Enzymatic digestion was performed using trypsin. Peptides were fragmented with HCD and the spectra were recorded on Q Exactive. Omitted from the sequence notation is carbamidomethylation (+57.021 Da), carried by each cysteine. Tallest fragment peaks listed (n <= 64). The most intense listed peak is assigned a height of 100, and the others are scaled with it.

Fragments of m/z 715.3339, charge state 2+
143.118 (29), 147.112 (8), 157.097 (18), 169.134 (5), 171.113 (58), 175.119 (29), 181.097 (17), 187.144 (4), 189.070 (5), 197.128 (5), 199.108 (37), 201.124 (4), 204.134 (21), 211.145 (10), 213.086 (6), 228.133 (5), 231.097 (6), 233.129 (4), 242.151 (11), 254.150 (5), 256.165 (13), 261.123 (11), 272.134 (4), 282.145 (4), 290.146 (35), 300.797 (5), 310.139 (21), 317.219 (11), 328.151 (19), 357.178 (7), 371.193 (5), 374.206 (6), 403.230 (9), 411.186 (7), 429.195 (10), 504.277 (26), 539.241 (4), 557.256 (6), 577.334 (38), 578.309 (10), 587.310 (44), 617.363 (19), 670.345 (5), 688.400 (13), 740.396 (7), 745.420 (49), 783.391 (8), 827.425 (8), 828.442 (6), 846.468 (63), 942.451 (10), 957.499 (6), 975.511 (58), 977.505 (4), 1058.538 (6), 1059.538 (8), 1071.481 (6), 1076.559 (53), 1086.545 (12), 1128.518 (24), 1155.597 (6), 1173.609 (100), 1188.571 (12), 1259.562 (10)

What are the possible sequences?
GIMGEDSYPYIGK - fairly high

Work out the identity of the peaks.
143.118 → a(2)
147.112 → y(1)
171.113 → b(2)
204.134 → y(2)
317.219 → y(3)
374.206 → internal-PYI
577.334 → y(5)
740.396 → y(6)
827.425 → y(7)
942.451 → y(8)
1071.481 → y(9)
1128.518 → y(10)
1259.562 → y(11)
Likely also present: LQEYITSFATEK (2+), giving b(2) 242.151, b(3) 371.193, y(7) 783.391, y(9) 1059.538, y(10) 1188.571